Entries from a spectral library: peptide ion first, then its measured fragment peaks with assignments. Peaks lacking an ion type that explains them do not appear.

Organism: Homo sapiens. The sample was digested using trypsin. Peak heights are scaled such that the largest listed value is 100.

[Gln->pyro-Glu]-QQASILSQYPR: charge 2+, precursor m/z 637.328
[101.0713,16] <immonium Q>
[175.1181,15] <y1>
[201.1223,12] <internal SI>
[240.0961,49] <b2>
[272.1712,18] <y2>
[311.1323,23] <b3>
[380.1536,49] <b4-H2O>
[398.1630,25] <b4>
[435.2300,16] <y3>
[493.2379,20] <b5-H2O>
[650.3217,63] <y5>
[763.4053,100] <y6>
[876.4852,17] <y7>
Confidence: secure